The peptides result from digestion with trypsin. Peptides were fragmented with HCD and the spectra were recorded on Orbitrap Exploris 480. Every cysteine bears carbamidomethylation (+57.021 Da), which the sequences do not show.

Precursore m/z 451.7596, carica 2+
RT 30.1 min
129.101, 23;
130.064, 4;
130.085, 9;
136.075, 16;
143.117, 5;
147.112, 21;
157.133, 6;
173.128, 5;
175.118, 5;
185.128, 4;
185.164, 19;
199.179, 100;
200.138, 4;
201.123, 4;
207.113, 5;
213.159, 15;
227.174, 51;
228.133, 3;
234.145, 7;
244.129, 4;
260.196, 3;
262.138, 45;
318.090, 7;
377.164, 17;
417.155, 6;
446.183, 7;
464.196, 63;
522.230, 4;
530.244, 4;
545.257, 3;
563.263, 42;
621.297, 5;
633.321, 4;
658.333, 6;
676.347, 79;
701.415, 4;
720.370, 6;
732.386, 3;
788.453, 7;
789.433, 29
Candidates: {"ILLVSDDK": "99%"}
Molecular formula: C40H71N9O14 | Precursor error: -8.2 ppm | Matched intensity: 82% | Neutral mass: 901.505 Da | Order not fixed by the main ion series: none
Labelled peaks: 129.101 (y1-H2O), 130.085 (y1-NH3), 147.112 (y1), 185.164 (internal LV-CO), 199.179 (a2), 213.159 (internal LV), 227.174 (b2), 244.129 (y2-H2O), 262.138 (y2), 318.090 (internal SDD), 377.164 (y3), 446.183 (y4-H2O), 464.196 (y4), 545.257 (y5-H2O), 563.263 (y5), 658.333 (y6-H2O), 676.347 (y6), 789.433 (y7)